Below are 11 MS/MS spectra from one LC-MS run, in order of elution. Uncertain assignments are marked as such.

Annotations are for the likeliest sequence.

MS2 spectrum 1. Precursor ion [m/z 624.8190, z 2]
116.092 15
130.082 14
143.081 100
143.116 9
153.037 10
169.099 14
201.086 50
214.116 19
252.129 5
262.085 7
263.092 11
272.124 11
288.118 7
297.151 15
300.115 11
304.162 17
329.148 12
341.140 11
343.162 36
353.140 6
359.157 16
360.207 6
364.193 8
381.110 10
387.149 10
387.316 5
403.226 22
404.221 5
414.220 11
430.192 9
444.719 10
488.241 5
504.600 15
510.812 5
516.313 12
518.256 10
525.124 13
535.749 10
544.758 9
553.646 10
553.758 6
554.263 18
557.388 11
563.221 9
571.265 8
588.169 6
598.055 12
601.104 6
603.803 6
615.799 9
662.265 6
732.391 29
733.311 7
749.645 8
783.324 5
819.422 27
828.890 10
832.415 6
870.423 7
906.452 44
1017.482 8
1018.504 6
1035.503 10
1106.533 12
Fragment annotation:
304.16 y(2)
403.23 y(3)
516.31 y(4)
732.39 y(6)
819.42 y(7)
906.45 y(8)
1035.50 y(9)
518.26 y(9)(2+)
1106.53 y(10)
143.08 b(2)
214.12 b(3)
343.16 b(4)
430.19 b(5)
733.31 b(8)
444.72 y(8)-H2O(2+)
1017.48 y(9)-H2O
544.76 y(10)-H2O(2+)
615.80 prec-H2O(2+)
201.09 internal-AE
272.12 internal-AAE
288.12 internal-AES
359.16 internal-AAES
Best candidate: AAAESSSELVER
Est. probability: 0.90
Protein match: Short chain fatty acids transporter (atoE, I3R0K8) | Position in protein: 7-18 | Order not fixed by the main ion series: S7-E8, E11-R12

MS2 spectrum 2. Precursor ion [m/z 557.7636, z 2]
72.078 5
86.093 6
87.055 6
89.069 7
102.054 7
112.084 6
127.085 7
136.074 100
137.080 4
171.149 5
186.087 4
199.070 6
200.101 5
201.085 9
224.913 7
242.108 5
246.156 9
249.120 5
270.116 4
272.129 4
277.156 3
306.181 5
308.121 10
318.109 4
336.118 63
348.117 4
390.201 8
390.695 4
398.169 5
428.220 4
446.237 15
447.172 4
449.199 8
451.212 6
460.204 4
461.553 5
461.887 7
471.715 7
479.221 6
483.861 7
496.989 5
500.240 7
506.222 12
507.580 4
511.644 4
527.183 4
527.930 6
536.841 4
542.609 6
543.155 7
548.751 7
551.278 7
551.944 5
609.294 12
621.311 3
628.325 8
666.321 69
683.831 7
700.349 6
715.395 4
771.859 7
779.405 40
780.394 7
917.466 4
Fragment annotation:
246.16 y(2)
446.24 y(4)
609.29 y(5)
666.32 y(6)
779.41 y(7)
390.20 y(7)(2+)
500.24 y(9)(2+)
336.12 b(3)
449.20 b(4)
506.22 b(5)
428.22 y(4)-H2O
318.11 b(3)-H2O
308.12 a(3)
548.75 prec-H2O(2+)
201.09 internal-AE
277.16 internal-YL
102.05 imm(E)
136.07 imm(Y)
137.08 imm(Y) iso1
Best candidate: DGYLGYAEAR
Est. probability: 0.99
Order not fixed by the main ion series: G2-Y3, A7-E8, A9-R10

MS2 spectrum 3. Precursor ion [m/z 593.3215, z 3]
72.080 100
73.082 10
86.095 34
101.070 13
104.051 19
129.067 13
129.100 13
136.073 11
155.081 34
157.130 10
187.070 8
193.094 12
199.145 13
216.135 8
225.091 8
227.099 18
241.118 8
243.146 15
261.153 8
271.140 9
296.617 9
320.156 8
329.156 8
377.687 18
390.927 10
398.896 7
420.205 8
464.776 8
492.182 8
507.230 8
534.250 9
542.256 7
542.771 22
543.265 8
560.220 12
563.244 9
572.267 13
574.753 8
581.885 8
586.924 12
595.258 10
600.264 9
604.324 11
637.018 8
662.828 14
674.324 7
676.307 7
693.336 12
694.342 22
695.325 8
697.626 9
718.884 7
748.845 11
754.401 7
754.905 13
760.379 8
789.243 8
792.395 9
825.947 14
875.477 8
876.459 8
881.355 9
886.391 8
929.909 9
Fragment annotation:
718.88 y(12)(2+)
754.40 y(13)(2+)
129.07 b(2)
271.14 b(4)
875.48 b(9)
216.14 y(2)-H2O
542.77 b(11)-NH3(2+)
101.07 a(2)
243.15 a(4)
86.10 imm(L/I)
136.07 imm(Y)
Best candidate: GAAAALKEYPEITTQSK
Est. probability: 0.90
Protein match: A-type ATP synthase subunit D (atpD, I3R1D4) | Position in protein: 79-95 | Order not fixed by the main ion series: G1-A2, L6-Y9, P10-K17

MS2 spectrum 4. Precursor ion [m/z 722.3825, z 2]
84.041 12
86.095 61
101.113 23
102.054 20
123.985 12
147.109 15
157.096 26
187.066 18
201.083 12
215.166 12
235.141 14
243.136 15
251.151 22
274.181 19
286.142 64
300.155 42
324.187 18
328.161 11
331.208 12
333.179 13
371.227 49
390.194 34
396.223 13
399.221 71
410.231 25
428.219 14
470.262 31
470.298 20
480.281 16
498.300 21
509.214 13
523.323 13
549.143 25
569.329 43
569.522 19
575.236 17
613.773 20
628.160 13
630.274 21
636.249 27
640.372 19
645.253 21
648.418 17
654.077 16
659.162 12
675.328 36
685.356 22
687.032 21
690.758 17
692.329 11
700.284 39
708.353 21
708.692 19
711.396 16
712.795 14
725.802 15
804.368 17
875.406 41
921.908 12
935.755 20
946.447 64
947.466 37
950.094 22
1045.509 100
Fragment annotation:
333.18 y(3)
390.19 y(4)
675.33 y(7)
804.37 y(8)
875.41 y(9)
946.45 y(10)
1045.51 y(11)
157.10 b(2)
286.14 b(3)
399.22 b(4)
498.30 b(5)
569.33 b(6)
640.37 b(7)
480.28 b(5)-H2O
371.23 a(4)
470.30 a(5)
300.16 internal-GEI
86.10 imm(L/I)
102.05 imm(E)
Best candidate: VGEIVAAEGIDGADK
Est. probability: 0.90
Protein match: Methionine--tRNA ligase (metG, I3R2P1) | Position in protein: 603-617 | Order not fixed by the main ion series: V1-G2, G9-D11, A13-K15

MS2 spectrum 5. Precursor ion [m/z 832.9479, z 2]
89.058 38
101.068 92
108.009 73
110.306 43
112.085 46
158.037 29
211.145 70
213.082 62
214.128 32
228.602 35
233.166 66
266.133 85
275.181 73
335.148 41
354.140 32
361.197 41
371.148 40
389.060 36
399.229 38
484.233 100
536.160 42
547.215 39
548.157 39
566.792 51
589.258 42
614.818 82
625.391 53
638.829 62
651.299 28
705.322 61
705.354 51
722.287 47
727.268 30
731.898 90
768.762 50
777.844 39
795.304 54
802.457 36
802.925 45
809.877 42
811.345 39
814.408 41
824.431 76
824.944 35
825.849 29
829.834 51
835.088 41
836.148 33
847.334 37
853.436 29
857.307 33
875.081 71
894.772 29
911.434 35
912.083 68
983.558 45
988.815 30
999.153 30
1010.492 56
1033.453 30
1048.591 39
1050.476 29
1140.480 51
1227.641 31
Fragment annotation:
361.20 y(2)
911.43 y(7)
399.23 b(3)
625.39 b(5)
824.43 prec-NH3(2+)
112.09 imm(R-NH3)
Best candidate: RLEILEQEHGVWR
Est. probability: 0.90
Protein match: Succinate dehydrogenase (sdhB, I3R8D6) | Position in protein: 245-257 | Order not fixed by the main ion series: R1-E3, Q7-V11, W12-R13

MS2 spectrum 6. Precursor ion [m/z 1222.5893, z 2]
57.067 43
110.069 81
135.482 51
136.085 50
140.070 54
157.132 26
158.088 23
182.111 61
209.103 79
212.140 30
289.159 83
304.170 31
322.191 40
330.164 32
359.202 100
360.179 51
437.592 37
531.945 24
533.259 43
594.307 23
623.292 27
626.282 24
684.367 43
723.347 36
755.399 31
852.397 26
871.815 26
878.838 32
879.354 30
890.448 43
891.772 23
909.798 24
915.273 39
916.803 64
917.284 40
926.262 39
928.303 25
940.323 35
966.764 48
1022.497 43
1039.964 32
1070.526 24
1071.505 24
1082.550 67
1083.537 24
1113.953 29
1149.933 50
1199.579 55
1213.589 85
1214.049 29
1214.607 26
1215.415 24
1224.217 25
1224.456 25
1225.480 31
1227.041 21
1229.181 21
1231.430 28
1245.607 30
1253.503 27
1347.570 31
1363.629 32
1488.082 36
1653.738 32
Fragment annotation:
359.20 y(3)
684.37 y(6)
755.40 y(7)
1082.55 y(10)
1245.61 y(11)
209.10 b(2)
322.19 b(3)
723.35 b(7)
1070.53 b(10)
1199.58 b(11)
852.40 b(8)-H2O
1213.59 prec-H2O(2+)
330.16 internal-TVE
110.07 imm(H)
Best candidate: HALDGQTFTVEYPETAPEVSPR
Est. probability: 0.90
Protein match: (4Fe-4S)-binding protein (nuoI, I3R388) | Position in protein: 14-35 | Order not fixed by the main ion series: H1-A2, D4-T7, F8-V10, P13-T15, P17-V19, S20-R22

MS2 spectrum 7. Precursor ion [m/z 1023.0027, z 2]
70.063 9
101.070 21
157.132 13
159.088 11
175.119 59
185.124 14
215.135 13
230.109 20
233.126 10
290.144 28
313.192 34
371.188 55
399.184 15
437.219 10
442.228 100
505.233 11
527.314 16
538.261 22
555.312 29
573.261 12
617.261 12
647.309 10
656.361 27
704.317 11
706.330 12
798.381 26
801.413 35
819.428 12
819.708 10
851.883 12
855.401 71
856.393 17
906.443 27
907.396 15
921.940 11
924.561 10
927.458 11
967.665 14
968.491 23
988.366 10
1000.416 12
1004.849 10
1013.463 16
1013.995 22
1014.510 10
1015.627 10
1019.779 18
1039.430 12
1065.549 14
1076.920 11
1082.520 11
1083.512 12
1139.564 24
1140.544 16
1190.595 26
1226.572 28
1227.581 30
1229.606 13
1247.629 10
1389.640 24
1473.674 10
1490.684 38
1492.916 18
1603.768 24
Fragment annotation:
175.12 y(1)
290.14 y(2)
437.22 y(3)
538.26 y(4)
798.38 y(6)
855.40 y(7)
968.49 y(8)
1082.52 y(9)
1139.56 y(10)
1226.57 y(11)
1389.64 y(12)
1490.68 y(13)
1603.77 y(14)
313.19 b(3)
442.23 b(4)
555.31 b(5)
656.36 b(6)
819.43 b(7)
906.44 b(8)
1190.60 b(11)
1247.63 b(12)
1473.67 y(13)-NH3
921.94 y(16)-H2O(2+)
801.41 b(7)-H2O
1229.61 b(12)-H2O
157.13 a(2)
527.31 a(5)
1014.00 prec-H2O(2+)
70.06 imm(P)
101.07 imm(Q)
1227.58 y(11) iso1
Best candidate: AIQEITYSGNLGPYTFDR
Est. probability: 0.99
Order not fixed by the main ion series: A1-Q3, P13-Y14

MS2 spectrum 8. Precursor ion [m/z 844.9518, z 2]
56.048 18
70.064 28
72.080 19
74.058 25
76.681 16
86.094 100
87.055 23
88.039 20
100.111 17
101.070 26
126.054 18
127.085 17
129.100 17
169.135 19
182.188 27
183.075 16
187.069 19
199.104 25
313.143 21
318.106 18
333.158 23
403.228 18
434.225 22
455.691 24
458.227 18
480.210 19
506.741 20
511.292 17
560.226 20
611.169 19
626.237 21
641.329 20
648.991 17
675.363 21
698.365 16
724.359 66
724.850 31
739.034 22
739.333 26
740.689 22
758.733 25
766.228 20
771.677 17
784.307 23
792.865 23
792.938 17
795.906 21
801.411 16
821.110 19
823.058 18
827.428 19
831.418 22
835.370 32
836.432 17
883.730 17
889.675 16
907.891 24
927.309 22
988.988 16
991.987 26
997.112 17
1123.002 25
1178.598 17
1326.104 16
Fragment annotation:
434.23 y(4)
675.36 y(7)
1178.60 y(11)
511.29 b(5)
169.14 a(2)
836.43 prec-NH3(2+)
70.06 imm(P)
72.08 imm(V)
86.09 imm(L/I)
87.06 imm(N)
Best candidate: VPNTVENFIGLATGEK
Est. probability: 0.60

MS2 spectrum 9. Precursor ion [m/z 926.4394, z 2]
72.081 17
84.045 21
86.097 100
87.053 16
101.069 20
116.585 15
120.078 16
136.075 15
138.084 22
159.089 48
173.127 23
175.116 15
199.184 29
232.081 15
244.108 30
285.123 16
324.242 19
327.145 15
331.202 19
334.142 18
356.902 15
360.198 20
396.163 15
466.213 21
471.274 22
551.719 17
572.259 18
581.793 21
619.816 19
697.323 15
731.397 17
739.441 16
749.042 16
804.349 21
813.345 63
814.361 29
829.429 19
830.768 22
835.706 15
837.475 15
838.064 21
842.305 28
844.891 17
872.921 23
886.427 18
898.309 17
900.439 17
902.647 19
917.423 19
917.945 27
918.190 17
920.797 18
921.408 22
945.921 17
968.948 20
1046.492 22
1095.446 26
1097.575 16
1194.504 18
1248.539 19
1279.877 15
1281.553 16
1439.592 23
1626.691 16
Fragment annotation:
175.12 y(1)
1095.45 y(9)
1194.50 y(10)
1281.55 y(11)
1439.59 y(13)
813.35 y(14)(2+)
804.35 y(14)-H2O(2+)
199.18 a(2)
917.42 prec-H2O(2+)
72.08 imm(V)
84.05 imm(E-H2O)
86.10 imm(L/I)
159.09 imm(W)
Best candidate: IIWGTSVDDELEGMMR
Est. probability: 0.90
Protein match: Cell division protein FtsZ (ftsZ, Q9V2S6) | Position in protein: 327-342 | Order not fixed by the main ion series: G4-T5, D8-M15

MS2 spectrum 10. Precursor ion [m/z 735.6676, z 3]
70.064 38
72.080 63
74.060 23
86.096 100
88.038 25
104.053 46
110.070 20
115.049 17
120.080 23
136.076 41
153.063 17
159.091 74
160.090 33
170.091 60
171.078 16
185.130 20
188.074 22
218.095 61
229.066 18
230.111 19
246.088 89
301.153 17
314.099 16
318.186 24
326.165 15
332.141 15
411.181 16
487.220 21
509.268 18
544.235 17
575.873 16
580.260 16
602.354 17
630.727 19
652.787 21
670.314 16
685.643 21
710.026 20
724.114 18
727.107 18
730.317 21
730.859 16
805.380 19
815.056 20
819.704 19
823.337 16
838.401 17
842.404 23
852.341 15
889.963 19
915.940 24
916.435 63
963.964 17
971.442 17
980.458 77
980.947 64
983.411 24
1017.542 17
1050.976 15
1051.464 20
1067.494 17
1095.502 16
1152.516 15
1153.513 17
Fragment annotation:
1095.50 y(8)
915.94 y(15)(2+)
980.46 y(16)(2+)
246.09 b(2)
971.44 y(16)-H2O(2+)
229.07 b(2)-NH3
218.10 a(2)
72.08 imm(V)
86.10 imm(L/I)
88.04 imm(D)
104.05 imm(M)
110.07 imm(H)
136.08 imm(Y)
159.09 imm(W)
Best candidate: NMEGVDVDHIIDVYDEWR
Est. probability: 0.60

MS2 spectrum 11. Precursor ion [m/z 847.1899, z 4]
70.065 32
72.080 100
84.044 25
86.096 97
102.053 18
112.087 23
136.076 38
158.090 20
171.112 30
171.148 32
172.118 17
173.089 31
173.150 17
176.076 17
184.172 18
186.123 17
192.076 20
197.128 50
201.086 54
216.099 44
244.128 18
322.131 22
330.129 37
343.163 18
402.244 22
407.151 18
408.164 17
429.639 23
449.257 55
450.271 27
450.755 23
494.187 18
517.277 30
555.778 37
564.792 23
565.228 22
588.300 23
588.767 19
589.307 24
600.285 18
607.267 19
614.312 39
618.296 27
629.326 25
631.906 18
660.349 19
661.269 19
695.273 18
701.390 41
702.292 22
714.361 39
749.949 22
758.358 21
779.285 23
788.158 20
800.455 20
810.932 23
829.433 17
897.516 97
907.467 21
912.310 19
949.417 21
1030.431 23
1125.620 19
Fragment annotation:
402.24 y(4)
517.28 y(5)
588.30 y(6)
701.39 y(7)
800.46 y(8)
897.52 y(9)
449.26 y(9)(2+)
1125.62 y(11)
618.30 b(7)
158.09 y(1)-NH3
600.29 b(7)-H2O
171.15 a(2)
244.13 internal-VSG
407.15 internal-QYD
494.19 internal-SQYD
70.07 imm(P)
72.08 imm(V)
84.04 imm(E-H2O)
86.10 imm(L/I)
102.05 imm(E)
112.09 imm(R-NH3)
136.08 imm(Y)
Best candidate: VVSGSGMPQITAVAEVADVASQYDIPVIADGGIR
Est. probability: 0.60

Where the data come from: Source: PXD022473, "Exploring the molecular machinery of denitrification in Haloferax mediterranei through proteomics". Taxon: Haloferax mediterranei ATCC 33500. Protease used: trypsin. Note that fragmentation was by CID.